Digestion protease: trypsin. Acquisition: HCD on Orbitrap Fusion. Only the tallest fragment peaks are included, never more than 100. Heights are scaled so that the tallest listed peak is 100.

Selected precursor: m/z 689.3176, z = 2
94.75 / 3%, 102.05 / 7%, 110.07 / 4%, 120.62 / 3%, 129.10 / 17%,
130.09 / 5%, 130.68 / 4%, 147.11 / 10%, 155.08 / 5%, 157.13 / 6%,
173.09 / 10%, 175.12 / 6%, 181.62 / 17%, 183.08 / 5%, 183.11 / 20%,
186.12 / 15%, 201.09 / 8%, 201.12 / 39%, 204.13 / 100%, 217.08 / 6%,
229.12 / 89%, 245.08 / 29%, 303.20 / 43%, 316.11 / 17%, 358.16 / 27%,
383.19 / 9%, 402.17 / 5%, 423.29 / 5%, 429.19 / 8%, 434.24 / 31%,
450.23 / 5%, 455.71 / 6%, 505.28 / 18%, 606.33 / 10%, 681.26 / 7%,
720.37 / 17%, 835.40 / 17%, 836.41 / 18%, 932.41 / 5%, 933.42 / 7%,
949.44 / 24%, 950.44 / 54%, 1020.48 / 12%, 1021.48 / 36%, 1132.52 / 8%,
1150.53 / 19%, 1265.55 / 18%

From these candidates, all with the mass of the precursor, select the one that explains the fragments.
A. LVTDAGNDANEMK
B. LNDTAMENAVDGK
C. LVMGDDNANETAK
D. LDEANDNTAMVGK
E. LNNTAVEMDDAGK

The peptide is LDEANDNTAMVGK (D). Ion matches (b and y): 1 for A, 2 for B, 1 for C, 13 for D and 2 for E.

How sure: 0.99
Labelled peaks: 102.05 is immonium E | 129.10 is y1-H2O | 130.09 is y1-NH3 | 147.11 is y1 | 155.08 is internal TA-H2O | 173.09 is internal TA | 183.08 is internal EA-H2O | 186.12 is y2-H2O | 201.09 is internal EA | 201.12 is a2 | 204.13 is y2 | 217.08 is internal DE-CO | 229.12 is b2 | 245.08 is internal DE | 303.20 is y3 | 316.11 is internal DEA | 358.16 is b3 | 429.19 is b4 | 434.24 is y4 | 505.28 is y5 | 606.33 is y6 | 720.37 is y7 | 835.40 is y8 | 836.41 is y8 13C | 932.41 is y9-NH3 | 949.44 is y9 | 1020.48 is y10